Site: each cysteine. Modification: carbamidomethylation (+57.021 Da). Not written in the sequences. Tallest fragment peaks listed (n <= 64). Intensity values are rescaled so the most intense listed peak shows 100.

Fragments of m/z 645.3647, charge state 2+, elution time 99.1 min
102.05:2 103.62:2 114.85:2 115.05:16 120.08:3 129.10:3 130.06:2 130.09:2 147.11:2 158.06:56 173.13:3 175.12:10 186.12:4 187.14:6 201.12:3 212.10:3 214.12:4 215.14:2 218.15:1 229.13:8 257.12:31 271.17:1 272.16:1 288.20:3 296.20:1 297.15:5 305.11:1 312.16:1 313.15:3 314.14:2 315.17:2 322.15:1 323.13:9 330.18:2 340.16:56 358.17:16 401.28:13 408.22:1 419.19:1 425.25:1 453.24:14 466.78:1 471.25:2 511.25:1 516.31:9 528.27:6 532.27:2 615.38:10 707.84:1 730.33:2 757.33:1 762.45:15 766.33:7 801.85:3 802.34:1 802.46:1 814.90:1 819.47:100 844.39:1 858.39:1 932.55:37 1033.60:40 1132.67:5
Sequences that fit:
* (carb)-NVTLGFVDLLR: very likely, 90%
Calculated mass: 1288.7139 Da
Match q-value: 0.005
Observed mass: 1288.715 Da
Order not fixed by the main ion series: none
Ions assigned: 819.47 [y7+]; 158.06 [b1+]; 340.16 [b3-H2O+]; 1033.60 [y9+]; 932.55 [y8+]; 257.12 [b2+]; 358.17 [b3+]; 762.45 [y6+]; 453.24 [b4-H2O+]; 401.28 [y3+]; 175.12 [y1+]; 615.38 [y5+]; 516.31 [y4+]; 229.13 [a2+]; 187.14 [internal TL-CO]; 528.27 [b5+]; 1132.67 [y10+]; 288.20 [y2+]; 120.08 [Imm-F]; 201.12 [internal VT]; 173.13 [internal VT-CO]; 130.06 [a1+]; 215.14 [internal TL]; 471.25 [b4+]; 330.18 [a3+]; 272.16 [internal TLG]; 271.17 [y2-NH3+]; 419.19 [internal GFVD]; 511.25 [b5-NH3+]; 466.78 [y8++]

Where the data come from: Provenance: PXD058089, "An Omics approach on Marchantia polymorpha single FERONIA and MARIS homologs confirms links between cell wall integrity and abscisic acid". The specimen is from Marchantia polymorpha. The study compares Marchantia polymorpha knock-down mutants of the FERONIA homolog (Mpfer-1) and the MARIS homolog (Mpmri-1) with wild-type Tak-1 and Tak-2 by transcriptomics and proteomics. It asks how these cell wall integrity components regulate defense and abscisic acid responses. Recorded for this sample: run type: fraction series; material: thallus with rhizoids; pooled conditions: Tak-1, Tak-2, Mpfer-1, Mpmri-1; extract: strong cation exchange fractionation; fraction: SCX fraction 7. enzyme=trypsin. Instrument used: Q Exactive Plus. Fragmentation used: HCD.